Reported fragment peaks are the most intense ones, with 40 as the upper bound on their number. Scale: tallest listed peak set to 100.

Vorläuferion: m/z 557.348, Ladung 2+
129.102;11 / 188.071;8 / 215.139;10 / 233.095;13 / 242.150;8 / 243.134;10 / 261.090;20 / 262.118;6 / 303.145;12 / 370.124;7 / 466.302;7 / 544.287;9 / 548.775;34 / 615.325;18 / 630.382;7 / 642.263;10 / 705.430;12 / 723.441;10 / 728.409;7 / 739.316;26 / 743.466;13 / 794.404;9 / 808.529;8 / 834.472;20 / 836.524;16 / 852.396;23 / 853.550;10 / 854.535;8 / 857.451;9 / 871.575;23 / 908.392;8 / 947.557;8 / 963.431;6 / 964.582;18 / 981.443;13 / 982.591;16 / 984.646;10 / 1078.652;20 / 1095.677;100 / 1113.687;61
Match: ELKLKEIQL (prob. 0.99)
Calculated monoisotopic mass: 1112.6805 Da
Bond coverage: 6 of 8
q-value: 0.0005
Taxon: Homo sapiens
Precursor neutral mass: 1112.681 Da
Order taken from the database: K5-I7
Marked peaks:
1113.687  prec
964.582  b(8)-H2O
836.524  b(7)-H2O
982.591  b(8)
743.466  y(6)
853.550  y(7)-H2O
723.441  b(6)-H2O
243.134  b(2)
984.646  y(8)
215.139  a(2)
854.535  b(7)
242.150  y(2)-H2O
630.382  y(5)
466.302  b(4)-H2O
Probably co-isolated: MELPHGGEGW, charge 2, m/z 556.75; its peaks: b(2) 261.090, y(2) 262.118, y(6) 642.263, y(7) 739.316, y(8) 852.396, b(9) 908.392, y(9) 981.443

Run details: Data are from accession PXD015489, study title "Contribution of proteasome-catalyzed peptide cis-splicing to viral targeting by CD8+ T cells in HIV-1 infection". The analysed material came from Homo sapiens. The study asks whether proteasome-catalyzed peptide cis-splicing generates HLA class I-bound HIV-1 epitopes on infected cells. HLA-I peptides were immunoprecipitated from HIV-1-infected and uninfected human cell lines (C8166 T cells and CD4.221 single HLA allele transfectants) and sequenced de novo by LC-MS/MS to find spliced viral peptides. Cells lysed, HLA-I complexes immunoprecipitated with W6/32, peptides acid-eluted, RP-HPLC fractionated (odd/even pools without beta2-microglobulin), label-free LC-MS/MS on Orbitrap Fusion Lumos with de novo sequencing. The sample: strain: C8166; material: T cell line cells; treatment: uninfected; extract: HLA class I-bound peptides (W6/32 immunoprecipitation). Undigested sample; no protease applied. Acquired on Orbitrap Fusion Lumos.